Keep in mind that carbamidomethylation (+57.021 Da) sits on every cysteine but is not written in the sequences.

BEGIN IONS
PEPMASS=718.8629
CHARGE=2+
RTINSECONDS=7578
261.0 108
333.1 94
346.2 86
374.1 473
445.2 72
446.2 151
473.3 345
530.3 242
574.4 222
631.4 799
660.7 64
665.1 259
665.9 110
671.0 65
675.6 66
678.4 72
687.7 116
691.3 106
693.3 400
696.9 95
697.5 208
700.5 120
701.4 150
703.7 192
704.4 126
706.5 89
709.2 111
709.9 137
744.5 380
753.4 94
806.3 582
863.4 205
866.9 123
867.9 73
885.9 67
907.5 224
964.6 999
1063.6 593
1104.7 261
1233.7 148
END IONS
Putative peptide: (+43.01)-CGIVGYIGQLDAK
Probability correct: 90%
Mass error: -1.2 ppm
Share of listed intensity explained: 74%
Bond coverage: 10 of 12
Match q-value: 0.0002
Taxon: Bacillus subtilis
Precursor neutral mass: 1435.711 Da
Order not shown by the fragments: D11-K13
Annotated peaks: y9 at 964.6 | y6 at 631.4 | y10 at 1063.6 | b7 at 806.3 | b3 at 374.1 | b6 at 693.3 | y7 at 744.5 | b4 at 473.3 | b10 at 1104.7 | b5 at 530.3 | y8 at 907.5 | y5 at 574.4 | b8 at 863.4 | y4 at 446.2 | y12 at 1233.7 | precursor-H2O^2 at 709.9 | b2 at 261.0 | y3 at 333.1 | a3 at 346.2 | a4 at 445.2

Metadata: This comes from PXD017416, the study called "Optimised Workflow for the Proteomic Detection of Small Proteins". Species of origin: Bacillus subtilis subsp. subtilis str. 168. The sample: strain: 168 trp+; material: cells; extract: Lys-C digest; method: LTQ Orbitrap Elite, CID. Fragmentation type: CID. The fragment scans are low resolution (about ±0.5 m/z).